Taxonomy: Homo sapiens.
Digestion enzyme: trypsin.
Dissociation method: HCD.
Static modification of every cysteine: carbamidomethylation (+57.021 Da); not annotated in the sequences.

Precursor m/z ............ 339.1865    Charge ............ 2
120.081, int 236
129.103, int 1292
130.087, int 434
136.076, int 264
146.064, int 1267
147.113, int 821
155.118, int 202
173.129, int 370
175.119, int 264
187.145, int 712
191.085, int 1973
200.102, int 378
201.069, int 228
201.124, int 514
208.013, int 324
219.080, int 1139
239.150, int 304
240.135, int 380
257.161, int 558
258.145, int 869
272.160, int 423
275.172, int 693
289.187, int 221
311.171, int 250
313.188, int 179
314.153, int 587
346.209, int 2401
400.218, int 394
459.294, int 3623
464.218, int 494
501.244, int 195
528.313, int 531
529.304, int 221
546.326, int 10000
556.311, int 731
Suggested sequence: MSLAQK (secure, 99%)
Elemental formula: C28H52N8O9S; Calculated monoisotopic mass: 676.3578 Da; Error: +1.0 ppm; Bonds covered: 5 of 5; Protein: Large ribosomal subunit protein uL18 (RPL5, P46777); Location: 271-276; Organism: Homo sapiens; Precursor neutral mass: 676.358 Da; Order not fixed by the main ion series: none
Peak identities: 147.113 y1, 275.172 y2, 346.209 y3, 459.294 y4, 546.326 y5, 219.080 b2, 129.103 y1-H2O, 130.087 y1-NH3, 257.161 y2-H2O, 258.145 y2-NH3, 528.313 y5-H2O, 529.304 y5-NH3, 201.069 b2-H2O, 314.153 b3-H2O, 191.085 a2, 173.129 internal-SL-CO, 200.102 internal-AQ, 201.124 internal-SL, 272.160 internal-SLA, 313.188 internal-LAQ, 400.218 internal-SLAQ